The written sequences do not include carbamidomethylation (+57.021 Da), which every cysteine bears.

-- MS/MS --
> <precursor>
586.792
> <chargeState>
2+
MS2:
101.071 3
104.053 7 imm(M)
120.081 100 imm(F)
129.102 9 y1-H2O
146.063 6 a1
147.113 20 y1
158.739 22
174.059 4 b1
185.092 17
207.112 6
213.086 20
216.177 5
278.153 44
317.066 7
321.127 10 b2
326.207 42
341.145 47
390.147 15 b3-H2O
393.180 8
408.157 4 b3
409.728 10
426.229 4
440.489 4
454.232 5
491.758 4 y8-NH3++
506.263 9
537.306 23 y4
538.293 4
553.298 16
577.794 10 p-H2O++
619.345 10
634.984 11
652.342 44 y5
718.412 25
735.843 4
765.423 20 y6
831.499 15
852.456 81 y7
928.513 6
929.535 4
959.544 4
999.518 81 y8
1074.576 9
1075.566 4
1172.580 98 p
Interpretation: [Acetyl]-MFSLDSFRK
Assignment confidence: near certain, 99%
Next best: none
PTMs: acetylation on the N-terminus; Elemental formula: C53H81N13O15S; Matched intensity: 59%; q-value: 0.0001; Measured neutral mass: 1171.569 Da; Order not shown by the fragments: S6-R8

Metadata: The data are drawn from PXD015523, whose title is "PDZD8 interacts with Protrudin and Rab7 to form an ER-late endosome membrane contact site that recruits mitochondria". Sample organism: Homo sapiens. Experimental condition: strain: HCT116; material: cells; treatment: DSP crosslinking; extract: immunoprecipitation, on-bead tryptic digest. Proteins were cut into peptides with trypsin. The measurements were made on Q Exactive Plus. Where isotope peaks gave a fragment's charge, it was converted to its singly charged m/z.